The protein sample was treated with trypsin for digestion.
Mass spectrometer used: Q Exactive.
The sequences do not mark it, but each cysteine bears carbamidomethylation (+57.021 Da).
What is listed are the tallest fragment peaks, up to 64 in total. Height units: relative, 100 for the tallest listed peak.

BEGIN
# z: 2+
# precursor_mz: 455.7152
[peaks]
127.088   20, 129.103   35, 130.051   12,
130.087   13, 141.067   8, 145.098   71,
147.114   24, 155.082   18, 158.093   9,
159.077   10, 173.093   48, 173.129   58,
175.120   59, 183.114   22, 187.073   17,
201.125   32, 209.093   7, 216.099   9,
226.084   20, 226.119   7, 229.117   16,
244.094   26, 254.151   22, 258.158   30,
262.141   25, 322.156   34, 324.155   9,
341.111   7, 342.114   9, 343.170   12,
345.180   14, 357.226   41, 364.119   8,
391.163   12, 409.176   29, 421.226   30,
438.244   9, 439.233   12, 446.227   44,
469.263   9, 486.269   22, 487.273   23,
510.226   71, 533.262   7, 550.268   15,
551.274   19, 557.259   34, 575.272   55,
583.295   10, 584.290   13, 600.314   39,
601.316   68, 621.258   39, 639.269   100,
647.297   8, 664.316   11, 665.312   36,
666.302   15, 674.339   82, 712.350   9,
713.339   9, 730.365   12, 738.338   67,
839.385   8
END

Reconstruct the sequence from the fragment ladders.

The precursor ion at m/z 455.7152 carries charge 2+, so its neutral mass is 909.416 Da.

With water plus a proton (19.018) as the starting point, the y ladder from the C-terminus reads:
y1 147.114: +128.096 = K
y2 262.141: +115.027 = D
y3 409.176: +147.035 = M(+15.99)
y4 510.226: +101.050 = T
y5 639.269: +129.043 = E
y6 738.338: +99.069 = V
y7 839.385: +101.047 = T
From the last y ion up to MH+: 71.04 = A

Peptide match ATVETM(ox)DK; calc. mass 909.411 Da.

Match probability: 99%
Explained peaks: 147.114 = y1 | 262.141 = y2 | 409.176 = y3 | 510.226 = y4 | 639.269 = y5 | 738.338 = y6 | 839.385 = y7 | 173.093 = b2 | 129.103 = y1-H2O | 130.087 = y1-NH3 | 345.180 = y3-CH4SO | 391.163 = y3-H2O | 446.227 = y4-CH4SO | 575.272 = y5-CH4SO | 621.258 = y5-H2O | 674.339 = y6-CH4SO | 155.082 = b2-H2O | 254.151 = b3-H2O | 145.098 = a2 | 364.119 = internal TM(ox)D